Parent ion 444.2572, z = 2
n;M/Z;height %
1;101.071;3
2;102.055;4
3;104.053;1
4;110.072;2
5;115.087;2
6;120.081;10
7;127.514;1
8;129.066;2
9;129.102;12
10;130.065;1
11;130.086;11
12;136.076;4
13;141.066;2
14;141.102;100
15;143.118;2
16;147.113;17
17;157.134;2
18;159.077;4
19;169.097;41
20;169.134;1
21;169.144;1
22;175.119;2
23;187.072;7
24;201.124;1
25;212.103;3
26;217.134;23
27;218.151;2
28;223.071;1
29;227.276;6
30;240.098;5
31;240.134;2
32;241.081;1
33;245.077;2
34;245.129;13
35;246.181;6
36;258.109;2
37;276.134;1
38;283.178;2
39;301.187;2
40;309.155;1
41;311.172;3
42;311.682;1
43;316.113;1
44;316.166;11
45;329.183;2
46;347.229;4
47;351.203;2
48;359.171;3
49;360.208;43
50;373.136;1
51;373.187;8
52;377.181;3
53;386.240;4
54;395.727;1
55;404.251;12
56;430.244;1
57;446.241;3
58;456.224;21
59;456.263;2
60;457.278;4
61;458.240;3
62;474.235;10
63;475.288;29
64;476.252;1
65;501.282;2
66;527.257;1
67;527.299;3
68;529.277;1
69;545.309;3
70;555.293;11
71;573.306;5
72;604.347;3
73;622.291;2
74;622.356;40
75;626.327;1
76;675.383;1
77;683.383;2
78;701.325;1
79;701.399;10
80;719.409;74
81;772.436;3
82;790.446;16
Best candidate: PAPFAGTVK
How sure: 0.90
Modified residues: none | Error: +9.7 ppm | Explained intensity: 81% | Cleavages seen: 8 of 8 | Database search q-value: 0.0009 | Precursor neutral mass: 886.500 Da | Cleavage: one end was not made by the enzyme | Order not shown by the fragments: none
Identified fragments: 141.102: a(2); 719.409: y(7); 360.208: y(7)^2; 169.097: b(2); 622.356: y(6); 475.288: y(5); 217.134: internal-PF-CO; 147.113: y(1); 790.446: y(8); 245.129: internal-PF; 129.102: y(1)-H2O; 404.251: y(4); 130.086: y(1)-NH3; 316.166: internal-APF; 474.235: internal-PFAGT; 701.399: y(7)-H2O; 120.081: imm. F; 373.187: internal-PFAG; 246.181: y(2); 573.306: internal-PFAGTV; 457.278: y(5)-H2O; 347.229: y(3); 159.077: internal-GT; 386.240: y(4)-H2O; 772.436: y(8)-H2O; 101.071: internal-AG-CO; 604.347: y(6)-H2O; 377.181: internal-FAGT; 129.066: internal-AG; 141.066: internal-GT-H2O; 329.183: internal-AGTV; 351.203: y(7)-H2O^2; 276.134: internal-FAG; 201.124: internal-TV; 311.682: y(6)^2; 395.727: y(8)^2

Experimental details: Protease for the digest: trypsin. The spectra were recorded with HCD fragmentation.